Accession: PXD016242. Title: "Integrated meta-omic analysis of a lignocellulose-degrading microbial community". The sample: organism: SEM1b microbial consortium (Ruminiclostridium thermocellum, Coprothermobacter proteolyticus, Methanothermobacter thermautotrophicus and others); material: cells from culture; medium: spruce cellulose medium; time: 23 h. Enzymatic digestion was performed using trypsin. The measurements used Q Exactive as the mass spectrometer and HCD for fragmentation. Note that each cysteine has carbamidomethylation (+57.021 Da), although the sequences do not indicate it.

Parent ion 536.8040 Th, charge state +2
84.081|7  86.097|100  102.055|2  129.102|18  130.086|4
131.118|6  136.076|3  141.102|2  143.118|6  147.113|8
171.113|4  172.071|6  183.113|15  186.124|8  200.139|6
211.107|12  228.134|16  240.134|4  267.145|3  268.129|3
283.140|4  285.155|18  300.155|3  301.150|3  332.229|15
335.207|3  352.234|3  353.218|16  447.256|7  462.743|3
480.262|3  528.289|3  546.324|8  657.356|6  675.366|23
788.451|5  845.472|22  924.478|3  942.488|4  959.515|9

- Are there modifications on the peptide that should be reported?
  The answer is no.

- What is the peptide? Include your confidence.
  LNGIEVDGKK
ID confidence: near certain

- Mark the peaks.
  imm K-NH3 at 84.081 | imm L/I at 86.097 | imm E at 102.055 | y1-H2O at 129.102 | y1-NH3 at 130.086 | internal GI-CO at 143.118 | y1 at 147.113 | internal GI at 171.113 | internal NG at 172.071 | internal GK at 186.124 | a2 at 200.139 | b2-NH3 at 211.107 | b2 at 228.134 | b3-H2O at 267.145 | b3-NH3 at 268.129 | b3 at 285.155 | internal GIE at 300.155 | internal DGK at 301.150 | y3 at 332.229 | y4 at 447.256 | y9++ at 480.262 | precursor-NH3++ at 528.289 | y5 at 546.324 | y6-H2O at 657.356 | y6 at 675.366 | y7 at 788.451 | y8 at 845.472 | y9-NH3 at 942.488 | y9 at 959.515

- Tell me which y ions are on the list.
  y1, y3, y4, y5, y6, y7, y8 and y9.